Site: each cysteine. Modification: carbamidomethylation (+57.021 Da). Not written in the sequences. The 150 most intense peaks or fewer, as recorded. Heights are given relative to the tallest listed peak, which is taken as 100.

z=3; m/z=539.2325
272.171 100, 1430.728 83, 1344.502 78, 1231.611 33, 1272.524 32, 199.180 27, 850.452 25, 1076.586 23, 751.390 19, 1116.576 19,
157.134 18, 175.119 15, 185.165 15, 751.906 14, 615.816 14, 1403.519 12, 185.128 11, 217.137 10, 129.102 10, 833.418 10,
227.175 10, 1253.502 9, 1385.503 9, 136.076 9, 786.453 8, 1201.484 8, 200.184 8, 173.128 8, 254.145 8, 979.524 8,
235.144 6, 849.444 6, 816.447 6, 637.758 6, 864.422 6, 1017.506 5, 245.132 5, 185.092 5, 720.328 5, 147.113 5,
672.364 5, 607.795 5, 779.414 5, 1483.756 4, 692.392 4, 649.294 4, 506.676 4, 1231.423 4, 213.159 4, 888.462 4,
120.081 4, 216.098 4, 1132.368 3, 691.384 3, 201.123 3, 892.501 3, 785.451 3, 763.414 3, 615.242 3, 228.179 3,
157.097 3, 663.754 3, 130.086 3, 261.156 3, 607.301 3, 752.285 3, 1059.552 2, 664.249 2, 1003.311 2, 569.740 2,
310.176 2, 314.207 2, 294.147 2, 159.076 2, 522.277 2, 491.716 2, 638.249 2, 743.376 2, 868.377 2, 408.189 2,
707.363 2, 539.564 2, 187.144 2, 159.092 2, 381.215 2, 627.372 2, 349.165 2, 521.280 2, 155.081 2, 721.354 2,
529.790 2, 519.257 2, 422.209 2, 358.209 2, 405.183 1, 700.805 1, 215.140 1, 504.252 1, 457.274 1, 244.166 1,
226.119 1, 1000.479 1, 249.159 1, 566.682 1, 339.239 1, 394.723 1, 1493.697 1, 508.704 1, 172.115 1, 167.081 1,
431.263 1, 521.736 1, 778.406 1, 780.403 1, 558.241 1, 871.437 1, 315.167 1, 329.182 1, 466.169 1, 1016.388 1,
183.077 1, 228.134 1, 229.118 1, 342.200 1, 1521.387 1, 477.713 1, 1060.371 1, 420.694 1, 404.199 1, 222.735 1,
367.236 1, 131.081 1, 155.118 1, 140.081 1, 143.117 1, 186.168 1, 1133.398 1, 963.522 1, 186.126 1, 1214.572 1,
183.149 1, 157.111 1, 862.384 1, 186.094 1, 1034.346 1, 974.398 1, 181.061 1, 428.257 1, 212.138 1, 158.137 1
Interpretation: IVEYVPENSCDPR with a potassium ion in place of a proton (+37.956 Da) (unlocalised) 80%
Neutral mass: 1614.676 Da
Identified fragments:
- 136.076: imm(Y)
- 175.119: y1
- 185.165: a2
- 186.168: a2 M+1
- 213.159: b2
- 272.171: y2
- 314.207: a3
- 342.200: b3
- 506.676: y8 2+
- 637.758: y10 2+
- 868.377: b7
- 1344.502: b11
- 1385.503: y11-H2O
- 1403.519: y11

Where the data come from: Sampled organism(s): Arabidopsis thaliana. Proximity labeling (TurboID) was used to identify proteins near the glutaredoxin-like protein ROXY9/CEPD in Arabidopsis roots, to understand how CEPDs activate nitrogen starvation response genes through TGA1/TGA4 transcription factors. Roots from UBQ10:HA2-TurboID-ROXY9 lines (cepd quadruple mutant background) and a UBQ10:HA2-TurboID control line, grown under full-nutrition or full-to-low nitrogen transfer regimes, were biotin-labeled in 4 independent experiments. Proteolytic enzyme: trypsin. The mass spectrometer was Q Exactive HF. Where isotope peaks gave a fragment's charge, it was converted to its singly charged m/z.